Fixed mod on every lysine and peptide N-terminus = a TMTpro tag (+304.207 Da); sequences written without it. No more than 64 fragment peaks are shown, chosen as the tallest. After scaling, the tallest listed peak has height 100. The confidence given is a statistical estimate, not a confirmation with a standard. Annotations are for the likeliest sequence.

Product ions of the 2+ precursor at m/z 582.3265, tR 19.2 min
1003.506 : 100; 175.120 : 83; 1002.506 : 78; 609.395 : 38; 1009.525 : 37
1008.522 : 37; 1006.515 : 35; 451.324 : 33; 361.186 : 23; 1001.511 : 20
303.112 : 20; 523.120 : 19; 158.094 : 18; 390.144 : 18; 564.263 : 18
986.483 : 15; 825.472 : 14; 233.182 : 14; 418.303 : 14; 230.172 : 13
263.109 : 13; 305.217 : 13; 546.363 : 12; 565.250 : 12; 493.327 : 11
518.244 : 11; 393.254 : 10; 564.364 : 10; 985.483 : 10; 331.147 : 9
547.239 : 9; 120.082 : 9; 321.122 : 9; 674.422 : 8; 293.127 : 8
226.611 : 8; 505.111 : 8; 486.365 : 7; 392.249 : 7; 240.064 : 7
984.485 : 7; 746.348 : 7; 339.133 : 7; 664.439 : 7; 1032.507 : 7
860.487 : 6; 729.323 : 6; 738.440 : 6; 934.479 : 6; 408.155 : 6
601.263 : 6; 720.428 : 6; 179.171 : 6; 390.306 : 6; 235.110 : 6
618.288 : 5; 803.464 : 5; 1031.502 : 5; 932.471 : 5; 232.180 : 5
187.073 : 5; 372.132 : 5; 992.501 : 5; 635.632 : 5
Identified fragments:
158.094,y1-NH3+
175.120,y1+
305.217,cleaved tag
361.186,y3+
390.306,a1+
418.303,b1+
546.363,b2+
601.263,y5-NH3+
618.288,y5+
674.422,b3+
729.323,y6-NH3+
746.348,y6+
803.464,b4+
860.487,b5+
Best match: LQQEGER (confidence 0.99)
Calculated monoisotopic mass: 1162.6267 Da; Precursor error: +10.1 ppm; Cleavages seen: 6 of 6; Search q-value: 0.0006; Protein match: Transcription initiation factor TFIID subunit 6 (Taf6, Q62311); Location: 396-402; Protein's organism: Mus musculus; Measured neutral mass: 1162.638 Da; Residues the ladder does not order: none

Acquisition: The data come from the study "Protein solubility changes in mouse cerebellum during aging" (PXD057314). Sample from Mus musculus. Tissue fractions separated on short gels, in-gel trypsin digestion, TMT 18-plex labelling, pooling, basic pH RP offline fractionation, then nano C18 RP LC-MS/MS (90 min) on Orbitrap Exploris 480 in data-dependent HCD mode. Experimental condition: run type: fraction series; material: cerebellum; fraction: 42. Enzyme: trypsin. MS instrument: Orbitrap Exploris 480 | fragmentation: HCD.